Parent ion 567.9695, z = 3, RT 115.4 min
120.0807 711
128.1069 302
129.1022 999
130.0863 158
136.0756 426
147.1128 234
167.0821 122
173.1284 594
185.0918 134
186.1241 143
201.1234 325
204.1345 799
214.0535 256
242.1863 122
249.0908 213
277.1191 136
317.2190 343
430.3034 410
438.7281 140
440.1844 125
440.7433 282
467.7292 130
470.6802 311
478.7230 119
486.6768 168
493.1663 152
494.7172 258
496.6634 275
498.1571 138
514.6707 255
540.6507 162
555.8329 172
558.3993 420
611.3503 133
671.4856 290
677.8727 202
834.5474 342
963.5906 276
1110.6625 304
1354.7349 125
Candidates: {"VTM(+15.99)NEFEYLKLLGK with an M+1 precursor": "90%"}
PTMs: oxidation on M3
Elemental formula: C78H125N17O23S
Monoisotopic mass: 1699.8855 Da
Residues whose order the peaks leave open: V1-T2, M3-E5
Peak identities: F immonium at 120.0807 | y1-H2O at 129.1022 | y1-NH3 at 130.0863 | Y immonium at 136.0756 | y1 at 147.1128 | a2 at 173.1284 | y2-H2O at 186.1241 | b2 at 201.1234 | y2 at 204.1345 | int LK at 242.1863 | int TM(+15.99) at 249.0908 | int EF at 277.1191 | y3 at 317.2190 | y4 at 430.3034 | int FEY at 440.1844 | y9^2 at 555.8329 | y5 at 558.3993 | y10-H2O^2 at 611.3503 | y6 at 671.4856 | y7 at 834.5474 | y8 at 963.5906 | y9 at 1110.6625

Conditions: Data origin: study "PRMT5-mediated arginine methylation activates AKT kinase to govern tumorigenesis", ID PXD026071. The sample was prepared from Homo sapiens. The study asks whether arginine methylation directly regulates AKT kinase activity and identifies PRMT5-mediated symmetric dimethylation of AKT1 at R391. For mass spectrometry, HA-AKT1 was expressed in HEK293T cells, immunoprecipitated, gel-purified and digested to map the methylation site. The sample: strain: HEK293T; material: cells; genotype: HA-AKT1 overexpression; time: 48 h post transfection; extract: HA immunoprecipitation, AKT1 gel band. The digestion used trypsin. Run on Orbitrap Fusion Lumos, fragmented with HCD.